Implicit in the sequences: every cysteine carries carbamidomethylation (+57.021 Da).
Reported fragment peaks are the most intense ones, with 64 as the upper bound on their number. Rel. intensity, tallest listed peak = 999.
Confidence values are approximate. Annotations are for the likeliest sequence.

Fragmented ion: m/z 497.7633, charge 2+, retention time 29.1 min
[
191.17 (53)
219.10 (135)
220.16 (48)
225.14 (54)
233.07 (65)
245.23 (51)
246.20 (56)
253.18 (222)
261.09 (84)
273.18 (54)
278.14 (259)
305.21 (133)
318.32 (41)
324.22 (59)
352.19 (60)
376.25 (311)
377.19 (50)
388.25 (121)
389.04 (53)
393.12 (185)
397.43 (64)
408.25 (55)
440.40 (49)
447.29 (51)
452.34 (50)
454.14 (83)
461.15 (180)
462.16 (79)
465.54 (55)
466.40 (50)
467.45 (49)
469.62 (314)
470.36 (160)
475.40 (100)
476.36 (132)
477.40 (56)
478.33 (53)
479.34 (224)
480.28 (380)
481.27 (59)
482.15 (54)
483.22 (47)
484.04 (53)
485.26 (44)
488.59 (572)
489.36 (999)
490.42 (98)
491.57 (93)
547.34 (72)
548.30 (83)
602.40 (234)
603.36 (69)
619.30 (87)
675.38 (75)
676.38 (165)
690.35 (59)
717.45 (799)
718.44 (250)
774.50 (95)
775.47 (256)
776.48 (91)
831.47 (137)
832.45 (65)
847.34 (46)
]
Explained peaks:
  305.21 y3 +SAK
  376.25 y4 +A
  489.36 y5 +L
  245.23 y5 2+
  602.40 y6 +L
  717.45 y7 +D
  831.47 y8 +N
  278.14 b2 +YN
  393.12 b3 +D
  619.30 b5 +LL
  690.35 b6 +A
  261.09 b2-NH3
  488.59 precursor-H2O 2+
  377.19 y4 M+1
  490.42 y5 M+1
  603.36 y6 M+1
  718.44 y7 M+1
  832.45 y8 M+1
Plausible peptides:
* YNDLLASAK (99%)
Mods: none
Theoretical neutral mass: 993.5131 Da
Explained intensity: 50%
Bonds covered: 6 of 8
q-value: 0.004
Residues whose order the peaks leave open: S7-K9

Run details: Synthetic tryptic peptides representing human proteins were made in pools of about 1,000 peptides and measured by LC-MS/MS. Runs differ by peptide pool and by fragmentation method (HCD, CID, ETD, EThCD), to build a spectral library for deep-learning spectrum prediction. The sample: run type: standard; material: synthetic tryptic peptide pool. MS/MS on Orbitrap Fusion ETD, fragmentation by CID. Fragment tolerance: 0.5 m/z. Origin: chemical peptide synthesis.